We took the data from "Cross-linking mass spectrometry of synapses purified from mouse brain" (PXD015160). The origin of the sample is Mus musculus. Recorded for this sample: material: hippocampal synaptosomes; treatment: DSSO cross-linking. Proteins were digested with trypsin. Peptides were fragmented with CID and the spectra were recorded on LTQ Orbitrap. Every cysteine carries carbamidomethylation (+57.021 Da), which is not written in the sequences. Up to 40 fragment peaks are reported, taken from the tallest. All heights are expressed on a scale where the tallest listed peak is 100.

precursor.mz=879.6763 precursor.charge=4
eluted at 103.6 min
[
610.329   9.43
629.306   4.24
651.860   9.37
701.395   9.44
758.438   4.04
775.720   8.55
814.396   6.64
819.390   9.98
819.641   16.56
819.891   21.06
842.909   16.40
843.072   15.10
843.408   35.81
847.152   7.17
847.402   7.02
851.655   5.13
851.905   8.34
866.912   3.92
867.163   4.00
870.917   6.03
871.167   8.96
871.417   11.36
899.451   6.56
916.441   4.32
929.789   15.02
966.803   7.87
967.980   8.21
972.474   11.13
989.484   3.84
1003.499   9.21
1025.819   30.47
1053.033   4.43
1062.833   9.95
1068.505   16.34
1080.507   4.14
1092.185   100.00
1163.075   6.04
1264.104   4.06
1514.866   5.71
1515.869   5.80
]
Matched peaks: y6 610.329; y13^2 629.306; y16^2 +QLE 814.396; y17^2 +G 842.909; y18^2 +L 899.451; y19^2 +H 967.980; y20^2 +A 1003.499; y21^2 +V 1053.033; y23^2 +GY 1163.075; y23^3 775.720; y25^2 +SD 1264.104; y25^3 843.072; y27^3 +FL 929.789; y28^3 +Q 972.474; y29^3 +C 1025.819; y30^3 +Q 1068.505; y31^3 +A 1092.185; y31^4 819.390; b8 989.484; b16^2 916.441; y31^4 M+1 819.641; y31^4 M+2 819.891; y25^3 M+1 843.408
First choice: LQAQCQFLSDGYVAHLGQLEAGSHSHAPSGPPR
Chance of being right: 90%
Modified residues: only the fixed ones
Bond coverage: 15 of 32
Protein's organism: Mus musculus
Order taken from the database: L1-Q2, F7-L8, S9-D10, G11-Y12, Q18-E20, A21-A27, P28-R33